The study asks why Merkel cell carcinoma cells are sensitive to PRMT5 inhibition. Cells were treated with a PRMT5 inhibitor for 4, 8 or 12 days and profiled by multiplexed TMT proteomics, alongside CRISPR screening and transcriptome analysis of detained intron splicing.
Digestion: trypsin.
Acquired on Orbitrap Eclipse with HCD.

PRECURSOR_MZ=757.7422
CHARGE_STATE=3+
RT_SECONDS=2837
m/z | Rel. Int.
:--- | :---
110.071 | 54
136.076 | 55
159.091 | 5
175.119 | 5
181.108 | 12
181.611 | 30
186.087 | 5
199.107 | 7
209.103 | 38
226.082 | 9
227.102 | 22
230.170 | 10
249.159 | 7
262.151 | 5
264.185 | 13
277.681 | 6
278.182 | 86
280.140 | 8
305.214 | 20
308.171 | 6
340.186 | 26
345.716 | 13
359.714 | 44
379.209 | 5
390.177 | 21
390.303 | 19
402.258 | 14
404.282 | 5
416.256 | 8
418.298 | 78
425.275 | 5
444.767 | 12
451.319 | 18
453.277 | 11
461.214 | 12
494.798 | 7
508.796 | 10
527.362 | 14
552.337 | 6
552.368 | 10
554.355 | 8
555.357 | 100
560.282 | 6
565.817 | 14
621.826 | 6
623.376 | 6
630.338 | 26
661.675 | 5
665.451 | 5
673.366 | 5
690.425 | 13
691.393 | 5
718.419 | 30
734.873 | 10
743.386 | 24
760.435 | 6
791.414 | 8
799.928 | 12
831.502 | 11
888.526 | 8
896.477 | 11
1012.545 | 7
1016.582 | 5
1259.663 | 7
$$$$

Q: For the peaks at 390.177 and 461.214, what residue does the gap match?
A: That is a gap of 71.037, so it matches alanine (A) (residue mass 71.037).

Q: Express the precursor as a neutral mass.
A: It is 2270.205 Da, since (m/z − 1.00728) × 3 gives that value.

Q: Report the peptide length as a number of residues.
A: 17 residues in total.

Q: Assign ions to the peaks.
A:
390.177 y_3
461.214 y_4
560.282 y_5
673.366 y_6
1012.545 y_9
418.298 b_1
555.357 b_2
278.182 b_2^2
718.419 b_3
359.714 b_3^2
831.502 b_4
416.256 b_4^2
888.526 b_5
444.767 b_5^2
1016.582 b_6
508.796 b_6^2
565.817 b_7^2
1259.663 b_8
630.338 b_8^2
743.386 b_10^2
799.928 b_11^2
621.826 b_8-17^2
734.873 b_10-17^2
791.414 b_11-17^2
390.303 a_1
527.362 a_2
690.425 a_3
181.108 internal-AH-28
186.087 internal-GQ
199.107 internal-EP-28
209.103 internal-AH
227.102 internal-EP
280.140 internal-AHA
308.171 internal-VAH
340.186 internal-PEL
379.209 internal-VAHA
552.337 internal-PELLV
623.376 internal-PELLVA
110.071 immonium H
136.076 immonium Y
305.214 cleaved tag

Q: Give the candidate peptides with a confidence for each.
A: [TMTpro]-IHYIGQNEPELLVAHAY
Chance of being right: 0.99
Other possibilities: n/a